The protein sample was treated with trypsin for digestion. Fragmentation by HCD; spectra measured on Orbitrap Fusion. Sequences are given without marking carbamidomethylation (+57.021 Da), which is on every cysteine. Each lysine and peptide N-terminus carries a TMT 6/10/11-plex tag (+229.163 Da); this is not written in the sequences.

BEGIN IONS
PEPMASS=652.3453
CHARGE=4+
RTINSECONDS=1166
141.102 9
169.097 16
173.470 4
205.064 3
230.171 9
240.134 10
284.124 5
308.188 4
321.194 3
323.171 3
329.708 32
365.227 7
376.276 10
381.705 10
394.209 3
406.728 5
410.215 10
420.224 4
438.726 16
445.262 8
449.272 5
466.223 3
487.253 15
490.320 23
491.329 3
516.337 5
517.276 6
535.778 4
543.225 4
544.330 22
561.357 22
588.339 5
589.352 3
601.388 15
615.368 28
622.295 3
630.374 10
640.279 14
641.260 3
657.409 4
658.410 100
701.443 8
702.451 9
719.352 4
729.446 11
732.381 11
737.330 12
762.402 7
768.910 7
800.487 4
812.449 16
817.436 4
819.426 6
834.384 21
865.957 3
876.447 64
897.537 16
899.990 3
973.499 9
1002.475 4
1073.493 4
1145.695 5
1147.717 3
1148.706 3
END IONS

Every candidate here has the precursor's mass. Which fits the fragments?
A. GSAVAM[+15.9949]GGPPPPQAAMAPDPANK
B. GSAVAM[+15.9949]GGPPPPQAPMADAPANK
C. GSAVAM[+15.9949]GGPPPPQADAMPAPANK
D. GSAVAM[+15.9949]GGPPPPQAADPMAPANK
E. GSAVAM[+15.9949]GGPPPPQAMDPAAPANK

Which one? E, GSAVAM[+15.9949]GGPPPPQAMDPAAPANK.

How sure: very high, 99%
Marked peaks: 658.410 -> y4, 876.447 -> b8, 329.708 -> y4++, 615.368 -> b5, 490.320 -> y2, 544.330 -> b4, 561.357 -> y3, 897.537 -> y7, 169.097 -> internal PA, 812.449 -> b8-CH4SO, 640.279 -> internal PPQAMD, 729.446 -> y5, 376.276 -> y1, 240.134 -> internal PAA, 230.171 -> tag ion, 141.102 -> internal PA-CO, 973.499 -> b9, 445.262 -> b3, 768.910 -> y13++, 365.227 -> y5++, 762.402 -> b6, 819.426 -> b7, 517.276 -> internal PPPPQ, 449.272 -> y7++, 284.124 -> internal DPA, 516.337 -> a4, 800.487 -> y6, 817.436 -> y14++, 543.225 -> internal PQAMD, 420.224 -> internal PPPQ, 865.957 -> y15++, 321.194 -> y4-NH3++, 394.209 -> internal PPQA, 323.171 -> internal PPQ, 205.064 -> internal M[+15.9949]G